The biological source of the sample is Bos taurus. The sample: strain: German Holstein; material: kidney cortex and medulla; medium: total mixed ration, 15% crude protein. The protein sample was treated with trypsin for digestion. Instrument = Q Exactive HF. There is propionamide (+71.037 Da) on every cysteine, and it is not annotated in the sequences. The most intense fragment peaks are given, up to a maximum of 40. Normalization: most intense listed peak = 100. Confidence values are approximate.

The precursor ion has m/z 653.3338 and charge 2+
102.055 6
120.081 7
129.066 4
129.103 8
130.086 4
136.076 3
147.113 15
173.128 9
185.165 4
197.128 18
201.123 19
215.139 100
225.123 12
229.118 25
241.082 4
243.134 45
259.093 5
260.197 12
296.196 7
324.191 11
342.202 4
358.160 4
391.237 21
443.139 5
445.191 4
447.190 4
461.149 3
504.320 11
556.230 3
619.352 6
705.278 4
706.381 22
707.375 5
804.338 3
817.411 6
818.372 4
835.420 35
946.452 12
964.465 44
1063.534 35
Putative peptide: EIVEESDIMLK
How sure: 99%
Runners-up: -
PTMs: none | Formula: C56H96N12O21S | Bond coverage: 9 of 10 | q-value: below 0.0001 | Measured neutral mass: 1304.653 Da | Order not shown by the fragments: E1-I2
Identified fragments:
m/z 102.055: a1
m/z 129.103: y1-H2O
m/z 130.086: y1-NH3
m/z 147.113: y1
m/z 201.123: int(VE-CO)
m/z 215.139: a2
m/z 225.123: b2-H2O
m/z 229.118: int(VE)
m/z 241.082: int(EE-H2O)
m/z 243.134: b2
m/z 259.093: int(EE)
m/z 260.197: y2
m/z 324.191: b3-H2O
m/z 342.202: b3
m/z 358.160: int(VEE)
m/z 391.237: y3
m/z 445.191: int(VEES)
m/z 447.190: int(SDIM)
m/z 461.149: int(EESD)
m/z 504.320: y4
m/z 619.352: y5
m/z 706.381: y6
m/z 817.411: y7-H2O
m/z 835.420: y7
m/z 946.452: y8-H2O
m/z 964.465: y8
m/z 1063.534: y9